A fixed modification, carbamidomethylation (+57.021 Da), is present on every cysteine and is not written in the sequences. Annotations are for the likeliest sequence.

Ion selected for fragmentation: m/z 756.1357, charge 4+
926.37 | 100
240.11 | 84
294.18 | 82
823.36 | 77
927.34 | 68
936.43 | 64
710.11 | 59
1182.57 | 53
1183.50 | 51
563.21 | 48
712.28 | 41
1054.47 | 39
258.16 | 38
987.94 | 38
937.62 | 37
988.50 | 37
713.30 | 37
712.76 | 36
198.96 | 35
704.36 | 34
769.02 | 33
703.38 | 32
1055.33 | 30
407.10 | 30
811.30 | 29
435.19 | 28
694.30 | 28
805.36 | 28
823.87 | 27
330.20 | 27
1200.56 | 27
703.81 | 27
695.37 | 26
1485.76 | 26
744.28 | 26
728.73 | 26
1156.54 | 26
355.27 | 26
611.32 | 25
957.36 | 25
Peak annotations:
294.18	y2
694.30	y6
823.36	y7
936.43	y8
1485.76	y12
1156.54	y19++
435.19	b3
563.21	b4
811.30	b6
926.37	b7
1054.47	b8
1182.57	b9
712.28	b11++
769.02	b12++
1200.56	b19++
805.36	y7-H2O
407.10	y3 or a3
927.34	b7 iso1
937.62	y8 iso1
1055.33	b8 iso1
Match: YRDQFTDQQKLIYEEKLEASELFK 99%
Mods: none | Error: +0.2 ppm | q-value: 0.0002 | Observed mass: 3020.514 Da | Order not shown by the fragments: Y1-D3, K10-L11, Y13-K16, S20-L22, F23-K24

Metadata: Organism(s): Homo sapiens. Sample details: strain: U2OS; material: cell lysate immunoprecipitate; treatment: neocarzinostatin; time: 2 h; antibody: S2P-RNAPII; extract: immunoprecipitation, on-bead digestion. Proteins were proteolysed with trypsin. The instrument in this experiment was Orbitrap Fusion Lumos; ions were fragmented by HCD. MS2 resolution: low (0.5 m/z tolerance).